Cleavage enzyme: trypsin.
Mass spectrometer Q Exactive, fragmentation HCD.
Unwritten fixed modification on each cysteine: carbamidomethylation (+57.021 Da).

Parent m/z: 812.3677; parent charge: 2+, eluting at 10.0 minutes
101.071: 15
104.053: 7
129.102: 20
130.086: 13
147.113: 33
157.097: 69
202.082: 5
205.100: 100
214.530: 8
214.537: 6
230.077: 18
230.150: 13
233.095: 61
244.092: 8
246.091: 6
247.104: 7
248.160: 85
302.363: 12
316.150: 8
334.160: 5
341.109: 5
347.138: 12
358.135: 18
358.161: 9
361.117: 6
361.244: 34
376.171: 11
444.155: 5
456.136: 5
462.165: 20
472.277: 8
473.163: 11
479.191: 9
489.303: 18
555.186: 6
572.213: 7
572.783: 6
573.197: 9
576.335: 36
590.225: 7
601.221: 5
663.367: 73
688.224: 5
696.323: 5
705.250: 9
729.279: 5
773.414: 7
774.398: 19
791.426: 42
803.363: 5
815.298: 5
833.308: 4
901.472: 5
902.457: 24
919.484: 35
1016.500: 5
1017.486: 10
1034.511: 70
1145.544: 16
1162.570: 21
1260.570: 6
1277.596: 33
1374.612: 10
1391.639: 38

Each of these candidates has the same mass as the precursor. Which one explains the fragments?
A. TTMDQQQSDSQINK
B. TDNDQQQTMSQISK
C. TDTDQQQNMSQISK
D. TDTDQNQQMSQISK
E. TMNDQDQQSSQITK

Chosen: E (TMNDQDQQSSQITK). Ion types: b and y; matched: 1 for A, 1 for B, 1 for C, 1 for D and 19 for E.

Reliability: 0.99
Peak identities:
- y1, 147.113
- y2, 248.160
- y3, 361.244
- y4, 489.303
- y5, 576.335
- y6, 663.367
- y7, 791.426
- y8, 919.484
- y9, 1034.511
- y10, 1162.570
- y11, 1277.596
- y12, 1391.639
- y12(2+), 696.323
- b2, 233.095
- b3, 347.138
- b4, 462.165
- b5, 590.225
- b6, 705.250
- b7, 833.308
- y1-18, 129.102
- y1-17, 130.086
- y2-18, 230.150
- y4-17, 472.277
- y7-18, 773.414
- y7-17, 774.398
- y8-18, 901.472
- y8-17, 902.457
- y9-18, 1016.500
- y9-17, 1017.486
- y10-17, 1145.544
- y10-18(2+), 572.783
- y11-17, 1260.570
- y12-17, 1374.612
- b4-18, 444.155
- b5-18, 572.213
- b5-17, 573.197
- b6-17, 688.224
- b7-18, 815.298
- a2, 205.100
- p-18(2+), 803.363
- internal-ND-28, 202.082
- internal-ND, 230.077
- internal-DQ, 244.092
- internal-MN, 246.091
- internal-NDQ, 358.135
- internal-MND, 361.117
- internal-NDQD, 473.163
- immonium Q, 101.071
- immonium M, 104.053